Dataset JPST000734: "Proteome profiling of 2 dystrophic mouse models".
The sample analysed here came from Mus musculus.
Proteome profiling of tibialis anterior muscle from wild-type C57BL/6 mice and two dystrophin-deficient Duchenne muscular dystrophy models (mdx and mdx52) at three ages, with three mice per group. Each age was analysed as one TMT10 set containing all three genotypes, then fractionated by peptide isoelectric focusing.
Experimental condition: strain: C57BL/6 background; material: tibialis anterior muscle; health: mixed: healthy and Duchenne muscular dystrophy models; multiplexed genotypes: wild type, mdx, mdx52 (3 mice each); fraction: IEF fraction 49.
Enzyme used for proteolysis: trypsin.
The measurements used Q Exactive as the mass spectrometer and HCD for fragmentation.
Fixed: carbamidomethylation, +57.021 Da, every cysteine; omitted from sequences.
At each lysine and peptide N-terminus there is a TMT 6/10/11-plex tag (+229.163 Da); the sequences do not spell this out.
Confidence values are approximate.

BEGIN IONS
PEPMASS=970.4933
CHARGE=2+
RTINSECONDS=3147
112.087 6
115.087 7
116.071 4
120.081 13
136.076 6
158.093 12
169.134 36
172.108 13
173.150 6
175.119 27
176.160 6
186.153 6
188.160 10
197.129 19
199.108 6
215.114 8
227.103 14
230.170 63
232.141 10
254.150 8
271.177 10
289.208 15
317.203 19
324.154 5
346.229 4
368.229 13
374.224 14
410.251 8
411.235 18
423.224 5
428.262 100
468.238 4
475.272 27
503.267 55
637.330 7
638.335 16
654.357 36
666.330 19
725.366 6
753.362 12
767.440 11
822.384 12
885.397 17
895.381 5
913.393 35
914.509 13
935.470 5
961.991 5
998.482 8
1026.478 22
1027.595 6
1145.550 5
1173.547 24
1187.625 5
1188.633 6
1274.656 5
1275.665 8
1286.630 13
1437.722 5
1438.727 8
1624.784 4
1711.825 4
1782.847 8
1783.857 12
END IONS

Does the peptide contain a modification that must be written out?
No, none to report.

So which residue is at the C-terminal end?
R = arginine.

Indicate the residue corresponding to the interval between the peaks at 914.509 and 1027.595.
Here the gap is 113.086, a match for leucine or isoleucine (L/I) with its residue mass of 113.084.

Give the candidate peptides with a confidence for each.
SGEYSCIFLPEPVGR
Chance of being right: 99%
Next best: none in contention

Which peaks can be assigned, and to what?
112.087 [Imm-R-NH3] | 120.081 [Imm-F] | 136.076 [Imm-Y] | 158.093 [y(1)-NH3] | 169.134 [int PV-CO] | 175.119 [y(1)] | 197.129 [int PV] | 199.108 [int PE-CO] | 215.114 [y(2)-NH3] | 227.103 [int PE] | 230.170 [intact tag] | 232.141 [y(2)] | 254.150 [int PVG] | 289.208 [a(1)] | 317.203 [b(1)] | 324.154 [int PEP] | 346.229 [a(2)] | 374.224 [b(2)] | 410.251 [y(4)-H2O] | 411.235 [y(4)-NH3] | 423.224 [int PEPV] | 428.262 [y(4)] | 475.272 [a(3)] | 503.267 [b(3)] | 637.330 [y(6)-NH3] | 638.335 [a(4)] | 654.357 [y(6)] | 666.330 [b(4)] | 725.366 [a(5)] | 753.362 [b(5)] | 767.440 [y(7)] | 885.397 [a(6)] | 895.381 [b(6)-H2O] | 913.393 [b(6)] | 914.509 [y(8)] | 998.482 [a(7)] | 1026.478 [b(7)] | 1027.595 [y(9)] | 1145.550 [a(8)] | 1173.547 [b(8)] | 1187.625 [y(10)] | 1188.633 [y(10) 13C] | 1274.656 [y(11)] | 1275.665 [y(11) 13C] | 1286.630 [b(9)] | 1437.722 [y(12)] | 1438.727 [y(12) 13C]